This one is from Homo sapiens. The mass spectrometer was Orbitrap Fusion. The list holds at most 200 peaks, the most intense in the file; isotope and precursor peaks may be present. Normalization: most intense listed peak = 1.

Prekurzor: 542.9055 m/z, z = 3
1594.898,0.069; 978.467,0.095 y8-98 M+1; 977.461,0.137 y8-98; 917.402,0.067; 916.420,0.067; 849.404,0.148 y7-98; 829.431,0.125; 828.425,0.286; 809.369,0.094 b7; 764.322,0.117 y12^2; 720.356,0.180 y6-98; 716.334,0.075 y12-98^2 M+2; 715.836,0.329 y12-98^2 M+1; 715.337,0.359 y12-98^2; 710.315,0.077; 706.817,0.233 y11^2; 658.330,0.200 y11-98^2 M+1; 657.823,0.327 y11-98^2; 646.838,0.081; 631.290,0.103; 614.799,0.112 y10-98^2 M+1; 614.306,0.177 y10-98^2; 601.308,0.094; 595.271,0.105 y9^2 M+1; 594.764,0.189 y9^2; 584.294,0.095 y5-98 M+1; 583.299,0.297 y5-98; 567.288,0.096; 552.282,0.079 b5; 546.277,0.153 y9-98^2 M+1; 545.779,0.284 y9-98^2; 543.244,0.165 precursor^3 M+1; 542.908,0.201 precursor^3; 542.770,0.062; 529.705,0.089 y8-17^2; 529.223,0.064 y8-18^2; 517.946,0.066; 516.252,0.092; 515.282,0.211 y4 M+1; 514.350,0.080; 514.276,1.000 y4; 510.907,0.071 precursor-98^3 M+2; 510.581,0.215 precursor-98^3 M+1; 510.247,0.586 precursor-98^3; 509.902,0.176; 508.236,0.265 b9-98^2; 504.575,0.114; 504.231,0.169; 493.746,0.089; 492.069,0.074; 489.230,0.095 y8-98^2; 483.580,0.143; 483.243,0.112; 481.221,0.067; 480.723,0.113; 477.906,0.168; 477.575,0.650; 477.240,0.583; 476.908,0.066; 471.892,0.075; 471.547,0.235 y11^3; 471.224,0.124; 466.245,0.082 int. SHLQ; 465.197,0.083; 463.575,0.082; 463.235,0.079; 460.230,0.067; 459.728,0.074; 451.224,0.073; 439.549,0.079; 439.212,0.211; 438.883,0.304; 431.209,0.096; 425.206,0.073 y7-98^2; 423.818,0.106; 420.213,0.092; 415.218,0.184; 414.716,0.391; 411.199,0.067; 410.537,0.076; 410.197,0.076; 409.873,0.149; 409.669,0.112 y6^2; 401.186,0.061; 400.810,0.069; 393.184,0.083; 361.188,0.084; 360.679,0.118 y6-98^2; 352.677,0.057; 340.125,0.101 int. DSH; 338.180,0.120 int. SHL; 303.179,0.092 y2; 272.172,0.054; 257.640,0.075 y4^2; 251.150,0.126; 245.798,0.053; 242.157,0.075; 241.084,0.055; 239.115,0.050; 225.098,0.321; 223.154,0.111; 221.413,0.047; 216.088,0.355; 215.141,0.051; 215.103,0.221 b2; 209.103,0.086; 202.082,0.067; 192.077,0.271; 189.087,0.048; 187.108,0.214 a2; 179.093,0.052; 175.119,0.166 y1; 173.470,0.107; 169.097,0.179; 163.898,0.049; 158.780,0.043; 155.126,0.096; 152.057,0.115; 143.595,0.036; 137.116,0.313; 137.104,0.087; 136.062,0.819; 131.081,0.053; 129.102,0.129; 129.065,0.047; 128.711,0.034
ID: VDSHLQEHS[Phospho]PNQR (almost certain)
Modified residues: phosphorylation on S9; Chemical formula: C63H100N23O26P; Monoisotopic mass: 1625.6947 Da; Precursor mass error: -0.0 ppm; Intensity explained: 44%; Bonds covered: 8 of 12; From protein: Zinc finger protein 614 (ZNF614, Q8N883); Organism: Homo sapiens; Precursor neutral mass: 1625.695 Da